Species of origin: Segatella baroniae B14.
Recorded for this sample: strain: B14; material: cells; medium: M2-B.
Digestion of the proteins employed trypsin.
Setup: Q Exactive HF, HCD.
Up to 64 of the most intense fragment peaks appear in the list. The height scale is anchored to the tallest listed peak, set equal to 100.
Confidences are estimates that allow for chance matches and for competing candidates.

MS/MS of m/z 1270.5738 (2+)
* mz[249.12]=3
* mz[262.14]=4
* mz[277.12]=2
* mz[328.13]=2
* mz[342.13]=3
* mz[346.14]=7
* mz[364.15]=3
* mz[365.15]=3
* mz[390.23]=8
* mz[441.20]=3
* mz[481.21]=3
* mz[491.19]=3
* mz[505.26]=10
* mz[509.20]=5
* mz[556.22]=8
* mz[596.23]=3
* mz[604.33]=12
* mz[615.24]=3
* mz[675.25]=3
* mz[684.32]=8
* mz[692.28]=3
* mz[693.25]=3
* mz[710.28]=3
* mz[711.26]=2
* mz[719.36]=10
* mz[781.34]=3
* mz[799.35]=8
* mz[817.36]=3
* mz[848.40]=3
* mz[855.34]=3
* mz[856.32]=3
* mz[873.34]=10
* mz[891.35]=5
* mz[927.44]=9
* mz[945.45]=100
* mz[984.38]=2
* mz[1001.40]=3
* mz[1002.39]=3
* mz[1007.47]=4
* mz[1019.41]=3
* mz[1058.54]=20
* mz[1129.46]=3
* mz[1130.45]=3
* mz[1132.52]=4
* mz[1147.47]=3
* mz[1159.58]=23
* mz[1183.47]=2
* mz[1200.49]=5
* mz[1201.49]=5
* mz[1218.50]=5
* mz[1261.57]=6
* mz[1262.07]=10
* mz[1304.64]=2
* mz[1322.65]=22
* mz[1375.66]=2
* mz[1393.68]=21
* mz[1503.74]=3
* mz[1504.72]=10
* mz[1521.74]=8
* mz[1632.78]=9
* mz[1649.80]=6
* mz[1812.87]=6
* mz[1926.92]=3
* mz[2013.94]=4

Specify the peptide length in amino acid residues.
A total of 21 residues.

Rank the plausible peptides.
#1 EFSYSNYQQAYTLPEDVDKDK 99%

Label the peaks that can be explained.
249.12 a2, 262.14 y2, 277.12 b2, 342.13 internal PED, 346.14 b3-18, 364.15 b3, 365.15 internal YSN, 390.23 y3, 441.20 internal PEDV, 505.26 y4, 509.20 b4-18, 556.22 internal PEDVD, 596.23 b5-18, 604.33 y5, 684.32 internal PEDVDK, 710.28 b6-18, 711.26 b6-17, 719.36 y6, 848.40 y7, 873.34 b7-18, 891.35 b7, 927.44 y8-18, 945.45 y8, 1001.40 b8-18, 1002.39 b8-17, 1007.47 y17^2+, 1019.41 b8, 1058.54 y9, 1129.46 b9-18, 1130.45 b9-17, 1132.52 y19^2+, 1147.47 b9, 1159.58 y10, 1200.49 b10-18, 1201.49 b10-17, 1218.50 b10, 1261.57 p-18^2+, 1262.07 p-17^2+, 1304.64 y11-18, 1322.65 y11, 1393.68 y12, 1503.74 y13-18, 1504.72 y13-17, 1521.74 y13, 1632.78 y14-17, 1649.80 y14, 1812.87 y15, 1926.92 y16, 2013.94 y17

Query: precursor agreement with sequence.
The deviation from the calculated m/z of 1270.5768 is -2.4 ppm.

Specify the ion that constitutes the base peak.
What appears at m/z 945.45 is y8, namely the last 8 residues (PEDVDKDK), charge 1+.

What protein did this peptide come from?
Small heat shock protein (hsp20, D8DTJ5), residues 93 to 113.